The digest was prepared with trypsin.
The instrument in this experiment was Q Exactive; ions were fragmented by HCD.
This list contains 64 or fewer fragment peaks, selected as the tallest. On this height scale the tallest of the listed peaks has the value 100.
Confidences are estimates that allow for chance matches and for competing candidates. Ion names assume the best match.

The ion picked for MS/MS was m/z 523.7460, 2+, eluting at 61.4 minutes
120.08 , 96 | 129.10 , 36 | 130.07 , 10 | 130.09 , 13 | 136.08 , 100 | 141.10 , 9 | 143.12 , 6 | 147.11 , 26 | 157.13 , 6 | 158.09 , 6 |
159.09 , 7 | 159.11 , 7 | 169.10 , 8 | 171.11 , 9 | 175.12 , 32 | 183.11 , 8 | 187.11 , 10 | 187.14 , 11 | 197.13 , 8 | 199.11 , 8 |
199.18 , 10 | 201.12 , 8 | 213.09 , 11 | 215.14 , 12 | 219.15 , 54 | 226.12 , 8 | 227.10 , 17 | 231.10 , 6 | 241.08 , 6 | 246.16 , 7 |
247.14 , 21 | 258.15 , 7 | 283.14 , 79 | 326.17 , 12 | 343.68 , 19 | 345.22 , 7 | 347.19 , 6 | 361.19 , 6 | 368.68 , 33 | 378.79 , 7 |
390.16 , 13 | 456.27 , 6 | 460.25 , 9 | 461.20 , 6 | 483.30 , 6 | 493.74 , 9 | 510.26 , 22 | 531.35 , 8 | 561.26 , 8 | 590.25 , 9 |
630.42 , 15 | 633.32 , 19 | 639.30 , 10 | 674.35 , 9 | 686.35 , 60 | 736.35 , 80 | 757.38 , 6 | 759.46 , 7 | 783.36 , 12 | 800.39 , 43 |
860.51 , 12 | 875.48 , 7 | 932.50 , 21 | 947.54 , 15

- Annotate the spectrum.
  y1 = 147.11, y3 = 347.19, y4 = 510.26, y5 = 639.30, y6 = 736.35, y6++ = 368.68, y1-H2O = 129.10, y1-NH3 = 130.09, y2-H2O = 258.15, a2 = 283.14, int. PE-CO = 199.11, int. PE = 227.10, int. PEY = 390.16, int. PEYA = 461.20, int. PEYAE = 590.25, imm F = 120.08, imm Y = 136.08

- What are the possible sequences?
  YFPEYAEK (confidence 99%)